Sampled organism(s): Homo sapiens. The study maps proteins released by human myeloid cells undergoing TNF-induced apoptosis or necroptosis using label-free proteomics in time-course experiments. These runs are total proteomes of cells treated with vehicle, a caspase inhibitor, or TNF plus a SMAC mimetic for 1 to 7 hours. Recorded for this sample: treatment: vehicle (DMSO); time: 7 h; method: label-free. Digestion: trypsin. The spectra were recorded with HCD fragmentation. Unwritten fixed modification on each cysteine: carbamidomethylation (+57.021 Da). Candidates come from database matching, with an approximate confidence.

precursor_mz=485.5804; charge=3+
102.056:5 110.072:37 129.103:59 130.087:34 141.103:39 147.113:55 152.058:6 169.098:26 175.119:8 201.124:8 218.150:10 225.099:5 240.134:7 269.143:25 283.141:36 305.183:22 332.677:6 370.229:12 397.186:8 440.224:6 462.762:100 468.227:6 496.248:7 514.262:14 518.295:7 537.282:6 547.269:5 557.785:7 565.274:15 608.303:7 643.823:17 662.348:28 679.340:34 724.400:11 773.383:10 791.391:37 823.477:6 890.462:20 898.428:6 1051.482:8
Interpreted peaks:
129.103	y1-H2O
147.113	y1
141.103	a2
791.391	y9
110.072	H immonium
283.141	b6 2+
130.087	y1-NH3
679.340	y15 2+
662.348	y8
169.098	b2
305.183	y3
890.462	y10
643.823	y14 2+
565.274	b6
514.262	y11 2+
218.150	y2
773.383	y9-H2O
201.124	y2-NH3
397.186	internal ATSH
1051.482	b12
240.134	b3
557.785	y12 2+
608.303	y13 2+
518.295	y6
537.282	a6
332.677	b7 2+
225.099	internal SH
102.056	E immonium
What it could be:
1. PAATSHVEGSGGVSAK (confidence 0.99)
Formula: C60H99N19O23
Monoisotopic mass: 1453.7161 Da
Protein: Zinc finger protein 512 (ZNF512, Q96ME7)
Taxon: Homo sapiens
Neutral mass: 1453.719 Da
Stretches of unproven order: G9-S10